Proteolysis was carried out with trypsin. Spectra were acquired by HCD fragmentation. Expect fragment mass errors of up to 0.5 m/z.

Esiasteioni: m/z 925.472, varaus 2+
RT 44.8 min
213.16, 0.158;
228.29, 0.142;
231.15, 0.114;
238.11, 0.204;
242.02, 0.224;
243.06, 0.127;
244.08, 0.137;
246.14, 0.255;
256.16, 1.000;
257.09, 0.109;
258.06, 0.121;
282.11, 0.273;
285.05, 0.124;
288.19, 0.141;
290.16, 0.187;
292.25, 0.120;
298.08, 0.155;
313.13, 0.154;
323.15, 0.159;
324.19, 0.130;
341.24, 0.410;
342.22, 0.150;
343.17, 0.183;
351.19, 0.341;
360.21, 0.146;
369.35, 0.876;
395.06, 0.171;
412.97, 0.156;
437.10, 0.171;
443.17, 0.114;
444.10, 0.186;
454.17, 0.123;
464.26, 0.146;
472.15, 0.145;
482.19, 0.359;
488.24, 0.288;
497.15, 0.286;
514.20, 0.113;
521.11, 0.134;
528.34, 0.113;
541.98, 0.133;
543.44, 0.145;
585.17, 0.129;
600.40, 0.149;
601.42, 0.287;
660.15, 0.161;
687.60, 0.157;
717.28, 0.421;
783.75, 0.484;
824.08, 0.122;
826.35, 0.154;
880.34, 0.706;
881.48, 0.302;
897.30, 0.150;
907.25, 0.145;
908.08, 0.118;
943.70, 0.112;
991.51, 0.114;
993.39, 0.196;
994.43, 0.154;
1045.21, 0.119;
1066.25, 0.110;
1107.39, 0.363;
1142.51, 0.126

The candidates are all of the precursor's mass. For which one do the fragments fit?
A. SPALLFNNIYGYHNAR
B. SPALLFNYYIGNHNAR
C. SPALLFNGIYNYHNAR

Option A, SPALLFNNIYGYHNAR.

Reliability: 0.99
Peak identities: 238.11 b3-18; 246.14 y2; 256.16 b3; 341.24 a4; 351.19 b4-18; 360.21 y3; 454.17 a5; 464.26 b5-18; 482.19 b5; 497.15 y4; 660.15 y5; 717.28 y6; 880.34 y7; 881.48 y7 M+1; 993.39 y8; 994.43 y8 M+1; 1107.39 y9